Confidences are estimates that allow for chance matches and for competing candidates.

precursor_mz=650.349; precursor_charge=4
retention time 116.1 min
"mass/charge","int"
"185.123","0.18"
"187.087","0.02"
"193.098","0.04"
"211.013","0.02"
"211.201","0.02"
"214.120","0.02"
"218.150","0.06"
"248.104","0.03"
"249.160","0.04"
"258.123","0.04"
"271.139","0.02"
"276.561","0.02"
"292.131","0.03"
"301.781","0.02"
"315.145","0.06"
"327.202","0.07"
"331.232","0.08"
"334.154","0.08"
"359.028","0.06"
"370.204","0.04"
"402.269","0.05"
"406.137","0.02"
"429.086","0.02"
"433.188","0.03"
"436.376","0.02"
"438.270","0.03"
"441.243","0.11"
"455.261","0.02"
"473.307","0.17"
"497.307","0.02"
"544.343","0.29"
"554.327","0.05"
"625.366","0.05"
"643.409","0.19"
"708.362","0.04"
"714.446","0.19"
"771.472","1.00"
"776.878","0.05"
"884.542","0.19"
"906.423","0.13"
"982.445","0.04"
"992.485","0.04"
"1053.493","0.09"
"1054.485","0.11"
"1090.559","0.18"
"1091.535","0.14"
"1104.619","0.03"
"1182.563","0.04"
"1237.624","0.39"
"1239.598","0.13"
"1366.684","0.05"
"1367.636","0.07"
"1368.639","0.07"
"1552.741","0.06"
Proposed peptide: ALADTVHPDAVFWAGYLGAVAAALAK
Probability: 0.99
Modifications: none
Cleavages seen: 13 of 25
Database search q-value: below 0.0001
Protein: Ppx/GppA phosphatase domain-containing protein (SMACR_04922, A0A8S8ZJN6)
Residues: 476-501
Neutral mass: 2597.367 Da
Residues whose order the peaks leave open: A1-H7, P8-V11, W13-A14, G15-Y16, A25-K26
Peak labels:
214.120	int. AAA
218.150	y2
258.123	int. WA
315.145	int. WAG
327.202	int. AAAL
331.232	y3
334.154	int. FW
402.269	y4
473.307	y5
544.343	y6
643.409	y7
708.362	b7
714.446	y8
771.472	y9
884.542	y10
1090.559	b11
1104.619	y12
1237.624	b12

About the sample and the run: Biological source: Sordaria macrospora. Proteolytic enzyme: trypsin.